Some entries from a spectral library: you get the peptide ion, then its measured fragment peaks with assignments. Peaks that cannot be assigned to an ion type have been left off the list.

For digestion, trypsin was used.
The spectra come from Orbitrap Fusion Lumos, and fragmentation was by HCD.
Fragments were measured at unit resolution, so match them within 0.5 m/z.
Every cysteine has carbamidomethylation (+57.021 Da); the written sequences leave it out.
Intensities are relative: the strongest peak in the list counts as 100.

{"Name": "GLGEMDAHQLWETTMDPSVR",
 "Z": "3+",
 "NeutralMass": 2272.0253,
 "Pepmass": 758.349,
 "ions": {"159.0": [14, "imm. W"],"171.1": [9, "b2"],"175.1": [5, "y1"],"228.1": [5, "b3"],"357.1": [6, "b4"],"441.3": [7, "y4-17"],"458.3": [100, "y4"],"459.3": [20, "y4 iso1"],"573.3": [12, "y5"],"574.2": [6, "y5 iso1"],"704.4": [13, "y6"],"705.4": [7, "y6 iso1"],"800.6": [5, "y13^2"],"805.4": [16, "y7"],"806.4": [8, "y7 iso1"],"811.4": [5, "b8"],"906.5": [28, "y8"],"907.5": [13, "y8 iso1"],"939.5": [9, "b9"],"1017.6": [5, "y9-18"],"1035.6": [21, "y9"],"1036.6": [9, "y9 iso1"],"1051.9": [8, "y18^2"],"1221.6": [15, "y10"],"1222.6": [7, "y10 iso1"],"1238.6": [7, "b11"],"1239.6": [6, "b11 iso1"],"1334.7": [9, "y11"],"1335.7": [5, "y11 iso1"]}}
Reliability: 0.99

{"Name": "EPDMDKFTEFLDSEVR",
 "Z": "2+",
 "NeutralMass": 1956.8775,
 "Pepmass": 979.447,
 "ions": {"175.1": [7, "y1"],"209.1": [7, "b2-18"],"274.2": [15, "y2"],"324.2": [22, "b3-18"],"455.1": [3, "b4-18"],"490.3": [29, "y4"],"491.3": [7, "y4 iso1"],"570.2": [9, "b5-18"],"587.3": [4, "y5-18"],"605.3": [11, "y5"],"606.3": [4, "y5 iso1"],"686.1": [13, "y11^2"],"716.4": [3, "b6"],"718.4": [10, "y6"],"719.4": [4, "y6 iso1"],"743.7": [3, "y12^2"],"809.2": [10, "y13^2"],"845.4": [12, "b7-18"],"863.5": [3, "b7"],"865.5": [22, "y7"],"915.3": [16, "y15^2"],"970.8": [100, "precursor-18^2"],"994.5": [18, "y8"],"995.5": [9, "y8 iso1"],"1075.6": [3, "b9-18"],"1077.5": [3, "y9-18"],"1095.6": [49, "y9"],"1096.6": [28, "y9 iso1"],"1224.7": [3, "y10-18"],"1242.7": [51, "y10"],"1243.6": [36, "y10 iso1"],"1370.7": [17, "y11"],"1371.8": [12, "y11 iso1"],"1450.6": [3, "b12-18"],"1485.8": [12, "y12"],"1486.8": [11, "y12 iso1"],"1616.8": [3, "y13"],"1617.8": [3, "y13 iso1"],"1731.9": [4, "y14"],"1732.9": [5, "y14 iso1"]}}
Reliability: 0.99

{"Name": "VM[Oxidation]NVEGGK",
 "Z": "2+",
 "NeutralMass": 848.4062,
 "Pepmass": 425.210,
 "ions": {"204.2": [9, "y2"],"219.1": [10, "a2"],"247.1": [21, "b2"],"261.1": [35, "y3"],"361.2": [11, "b3"],"372.2": [18, "y4-18"],"390.2": [44, "y4"],"391.2": [9, "y4 iso1"],"489.3": [38, "y5"],"490.3": [6, "y5 iso1"],"586.3": [11, "y6-17"],"603.4": [100, "y6"],"604.4": [35, "y6 iso1"],"733.4": [8, "y7-17"],"750.4": [53, "y7"],"751.4": [33, "y7 iso1"]}}
Reliability: 0.99

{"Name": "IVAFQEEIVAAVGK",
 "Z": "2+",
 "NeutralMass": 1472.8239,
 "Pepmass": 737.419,
 "ions": {"185.1": [91, "a2"],"204.1": [34, "y2"],"213.2": [100, "b2"],"284.3": [59, "b3"],"303.2": [18, "y3"],"374.3": [28, "y4"],"403.3": [14, "a4"],"431.3": [8, "b4"],"445.3": [45, "y5"],"446.3": [12, "y5 iso1"],"522.4": [9, "y10^2"],"542.3": [8, "b5-17"],"544.4": [39, "y6"],"545.3": [9, "y6 iso1"],"657.5": [24, "y7"],"658.4": [7, "y7 iso1"],"670.4": [8, "b6-18"],"786.5": [37, "y8"],"787.5": [11, "y8 iso1"],"789.4": [9, "a7"],"817.5": [22, "b7"],"818.5": [12, "b7 iso1"],"897.5": [7, "y9-18"],"915.6": [86, "y9"],"916.6": [33, "y9 iso1"],"1025.6": [13, "y10-18"],"1026.6": [31, "y10-17"],"1027.5": [16, "y10-17 iso1"],"1043.6": [56, "y10"],"1044.7": [24, "y10 iso1"],"1190.7": [49, "y11"],"1191.7": [25, "y11 iso1"],"1261.7": [73, "y12"],"1262.7": [49, "y12 iso1"]}}
Reliability: 0.99

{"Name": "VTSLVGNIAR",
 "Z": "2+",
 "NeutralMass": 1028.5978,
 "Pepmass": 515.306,
 "ions": {"173.2": [36, "a2"],"175.1": [9, "y1"],"183.1": [9, "b2-18"],"201.1": [23, "b2"],"246.1": [5, "y2"],"270.2": [27, "b3-18"],"288.2": [18, "b3"],"315.4": [4, "y6^2"],"373.2": [7, "a4"],"383.2": [10, "b4-18"],"384.2": [3, "b4-18 iso1"],"401.2": [9, "b4"],"473.3": [11, "y4"],"474.4": [4, "y4 iso1"],"530.4": [86, "y5"],"531.4": [27, "y5 iso1"],"629.4": [82, "y6"],"630.4": [24, "y6 iso1"],"742.5": [25, "y7"],"743.5": [12, "y7 iso1"],"766.4": [16, "b8-18"],"812.5": [4, "y8-17"],"829.6": [100, "y8"],"830.5": [46, "y8 iso1"],"912.6": [4, "y9-18"],"930.6": [26, "y9"],"931.6": [16, "y9 iso1"]}}
Reliability: 0.99